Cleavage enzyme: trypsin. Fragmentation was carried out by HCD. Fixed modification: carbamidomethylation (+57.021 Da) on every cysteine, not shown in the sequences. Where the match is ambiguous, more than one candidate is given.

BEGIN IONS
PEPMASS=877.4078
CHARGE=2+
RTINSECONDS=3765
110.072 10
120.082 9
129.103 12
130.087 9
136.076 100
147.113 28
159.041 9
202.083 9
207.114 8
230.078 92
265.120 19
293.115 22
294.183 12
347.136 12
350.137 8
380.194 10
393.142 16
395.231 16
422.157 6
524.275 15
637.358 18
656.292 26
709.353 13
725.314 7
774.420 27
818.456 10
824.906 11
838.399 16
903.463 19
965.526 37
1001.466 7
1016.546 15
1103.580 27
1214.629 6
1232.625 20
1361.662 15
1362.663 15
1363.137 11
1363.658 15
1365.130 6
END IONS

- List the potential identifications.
  [Carbamyl]-N[Deamidated]AYEESLEHLETFK
Posterior probability: 0.99

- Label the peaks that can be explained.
  147.113: y1+, 294.183: y2+, 395.231: y3+, 524.275: y4+, 637.358: y5+, 774.420: y6+, 903.463: y7+, 1016.546: y8+, 1103.580: y9+, 1232.625: y10+, 1361.662: y11+, 159.041: b1+, 230.078: b2+, 393.142: b3+, 129.103: y1-H2O+, 130.087: y1-NH3+, 202.083: a2+, 265.120: internal YE-CO, 293.115: internal YE, 380.194: internal LEH, 422.157: internal YEE, 110.072: immonium H, 120.082: immonium F, 136.076: immonium Y, 1362.663: y11+ 13C, 1363.658: y11+ 13C2

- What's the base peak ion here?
  The signal at m/z 136.076 corresponds to immonium Y, namely the immonium ion of tyrosine.

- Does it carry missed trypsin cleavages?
  None present.

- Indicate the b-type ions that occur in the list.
  b1, b2 and b3.

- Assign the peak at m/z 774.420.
  Assignment for m/z 774.420: y6+, i.e. the last 6 residues (HLETFK), charge 1+.